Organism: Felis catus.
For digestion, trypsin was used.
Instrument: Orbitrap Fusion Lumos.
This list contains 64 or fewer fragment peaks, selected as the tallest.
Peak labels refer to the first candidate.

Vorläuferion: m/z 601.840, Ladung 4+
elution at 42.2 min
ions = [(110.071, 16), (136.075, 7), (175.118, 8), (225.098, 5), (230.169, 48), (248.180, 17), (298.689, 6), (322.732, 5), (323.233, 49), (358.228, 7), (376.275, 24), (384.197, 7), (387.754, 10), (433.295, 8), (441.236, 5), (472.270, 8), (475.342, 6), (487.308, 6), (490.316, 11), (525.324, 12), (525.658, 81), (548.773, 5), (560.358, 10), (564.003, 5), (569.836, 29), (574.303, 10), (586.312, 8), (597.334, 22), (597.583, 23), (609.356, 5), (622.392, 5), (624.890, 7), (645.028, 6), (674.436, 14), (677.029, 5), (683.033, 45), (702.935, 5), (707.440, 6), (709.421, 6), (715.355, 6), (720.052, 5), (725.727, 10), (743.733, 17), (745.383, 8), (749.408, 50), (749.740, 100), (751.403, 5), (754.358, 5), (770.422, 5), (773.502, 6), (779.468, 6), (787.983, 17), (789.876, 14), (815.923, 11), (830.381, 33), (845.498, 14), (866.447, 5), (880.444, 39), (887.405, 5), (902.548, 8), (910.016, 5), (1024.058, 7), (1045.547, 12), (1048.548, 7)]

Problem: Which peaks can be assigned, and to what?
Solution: 525.658 -> y10^3+, 323.233 -> y3^2+, 230.169 -> cleaved tag, 880.444 -> b12^2+, 830.381 -> b5, 376.275 -> y1, 597.583 -> precursor-NH3^4+, 597.334 -> precursor-H2O^4+, 787.983 -> y10^2+, 845.498 -> y11^2+, 815.923 -> b11^2+, 387.754 -> y4^2+, 472.270 -> b2, 586.312 -> b3, 358.228 -> b1, 1024.058 -> y14^2+, 715.355 -> b4, 645.028 -> y13^3+, 707.440 -> y8-NH3^2+, 779.468 -> y10-NH3^2+, 487.308 -> int. K[TMT6plex]E, 751.403 -> b10^2+, 564.003 -> y11^3+, 910.016 -> y12^2+, 887.405 -> b6, 622.392 -> y6-NH3^2+, 677.029 -> b14^3+

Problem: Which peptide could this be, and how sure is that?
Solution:
1. [TMT6plex]-QNNEDGSGLK[TMT6plex]EELRK[TMT6plex] | confident

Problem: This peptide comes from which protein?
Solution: Glutathione-dependent dehydroascorbate reductase (GSTO1, A0ABI7VZF3), residues 242 to 256.

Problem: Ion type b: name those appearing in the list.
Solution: b1, b2, b3, b4, b5, b6, b10, b11, b12 and b14.

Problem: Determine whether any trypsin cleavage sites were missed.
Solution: The sequence shows 2: after K10 and R14.